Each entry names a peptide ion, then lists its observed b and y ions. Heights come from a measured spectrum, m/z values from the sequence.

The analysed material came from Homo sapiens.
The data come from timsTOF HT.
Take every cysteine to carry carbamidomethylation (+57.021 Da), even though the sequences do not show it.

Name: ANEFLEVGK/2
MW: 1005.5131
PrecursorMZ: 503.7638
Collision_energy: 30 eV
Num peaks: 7
303.203 64 y3
315.130 100 b3
432.245 28 y4
462.198 24 b4
545.329 30 y5
692.398 20 y6
821.440 20 y7

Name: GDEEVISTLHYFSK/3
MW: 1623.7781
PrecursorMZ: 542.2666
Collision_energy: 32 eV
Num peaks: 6
431.141 100 b4
544.277 61 y4
681.336 31 y5
794.420 41 y6
982.499 29 y8
1095.583 20 y9

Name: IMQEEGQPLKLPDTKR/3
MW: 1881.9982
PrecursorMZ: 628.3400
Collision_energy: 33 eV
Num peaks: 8
245.132 84 b2
404.262 39 y3
616.341 33 y5
634.339 33 b11++
755.915 38 y13++
819.944 100 y14++
885.464 57 y15++
1067.657 56 y9

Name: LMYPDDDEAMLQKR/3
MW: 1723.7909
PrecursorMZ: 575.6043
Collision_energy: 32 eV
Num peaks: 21
245.132 52 b2
303.214 45 y2
373.721 74 y6++
408.195 67 b3
431.272 100 y3
438.242 32 y7++
495.755 35 y8++
544.357 33 y4
553.269 52 y9++
610.782 56 y10++
620.275 23 b5
659.309 55 y11++
675.397 19 y5
740.840 42 y12++
746.434 47 y6
806.361 35 y13++
850.329 20 b7
875.477 30 y7
990.504 16 y8
1105.531 21 y9
1220.558 28 y10

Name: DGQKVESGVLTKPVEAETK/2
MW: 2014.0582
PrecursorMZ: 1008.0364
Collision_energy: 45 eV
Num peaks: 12
448.240 62 y4
528.278 91 b5
577.283 100 y5
657.320 84 b6
744.352 53 b7
773.404 29 y7
1002.547 46 y9
1013.526 61 b10
1114.574 71 b11
1115.631 32 y10
1487.795 64 y14
1638.870 48 b16

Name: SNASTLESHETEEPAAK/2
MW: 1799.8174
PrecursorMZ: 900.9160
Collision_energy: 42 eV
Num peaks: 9
386.240 53 y4
515.282 50 y5
644.325 30 y6
790.358 49 b8
1011.474 84 y9
1056.459 100 b10
1098.506 30 y10
1227.549 40 y11
1415.592 93 b13